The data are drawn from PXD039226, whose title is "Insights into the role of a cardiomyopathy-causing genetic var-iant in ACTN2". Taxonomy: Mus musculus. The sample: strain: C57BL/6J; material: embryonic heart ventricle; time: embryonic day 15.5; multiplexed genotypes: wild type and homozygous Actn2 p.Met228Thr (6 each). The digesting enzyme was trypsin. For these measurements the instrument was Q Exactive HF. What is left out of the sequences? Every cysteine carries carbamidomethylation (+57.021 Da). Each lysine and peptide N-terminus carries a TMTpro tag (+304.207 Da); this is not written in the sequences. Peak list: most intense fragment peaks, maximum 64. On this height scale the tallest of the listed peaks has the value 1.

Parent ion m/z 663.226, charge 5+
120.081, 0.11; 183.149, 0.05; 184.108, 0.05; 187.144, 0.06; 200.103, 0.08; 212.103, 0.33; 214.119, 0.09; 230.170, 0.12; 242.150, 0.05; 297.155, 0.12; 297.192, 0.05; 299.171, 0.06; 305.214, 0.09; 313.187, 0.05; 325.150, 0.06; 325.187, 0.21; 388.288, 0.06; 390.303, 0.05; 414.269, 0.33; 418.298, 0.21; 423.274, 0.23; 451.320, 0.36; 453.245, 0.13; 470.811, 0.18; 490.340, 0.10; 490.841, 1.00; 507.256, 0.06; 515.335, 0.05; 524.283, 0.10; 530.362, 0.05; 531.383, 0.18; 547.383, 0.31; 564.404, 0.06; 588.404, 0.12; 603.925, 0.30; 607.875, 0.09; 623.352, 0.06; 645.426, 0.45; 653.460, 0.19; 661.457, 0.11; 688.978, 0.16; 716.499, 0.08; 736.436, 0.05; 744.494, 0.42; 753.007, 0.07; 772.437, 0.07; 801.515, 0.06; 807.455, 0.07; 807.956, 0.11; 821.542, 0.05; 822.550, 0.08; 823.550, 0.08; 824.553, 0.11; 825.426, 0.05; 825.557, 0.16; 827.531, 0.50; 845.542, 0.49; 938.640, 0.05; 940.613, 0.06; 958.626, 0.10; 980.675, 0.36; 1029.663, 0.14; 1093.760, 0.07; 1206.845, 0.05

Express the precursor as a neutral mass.
It comes to 3311.094 Da, via (m/z − 1.00728) × 5.

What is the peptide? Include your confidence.
LLGGVTIAQGGVLPNIQAVLLPKK
Reliability: 0.99

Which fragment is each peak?
PN-CO internal at 184.108; AQ internal at 200.103; PN internal at 212.103; GGV internal at 214.119; IQ internal at 242.150; QAV internal at 299.171; intact tag at 305.214; IAQ internal at 313.187; LPN internal at 325.187; a1 at 390.303; b1 at 418.298; y1 at 451.320; PNIQ internal at 453.245; y3++ at 490.841; PNIQA internal at 524.283; PK internal at 530.362; b2 at 531.383; y4++ at 547.383; b3 at 588.404; y5++ at 603.925; PNIQAV internal at 623.352; b4 at 645.426; y6++ at 653.460; y7++ at 688.978; a5 at 716.499; b5 at 744.494; y8++ at 753.007; b6-H2O at 827.531; b6 at 845.542; b7-H2O at 940.613; b7 at 958.626; y3 at 980.675; b8 at 1029.663; y4 at 1093.760; y5 at 1206.845

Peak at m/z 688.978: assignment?
m/z 688.978: y7++, the last 7 residues (AVLLPKK), charge 2+.

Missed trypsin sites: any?
1 in total, after K23.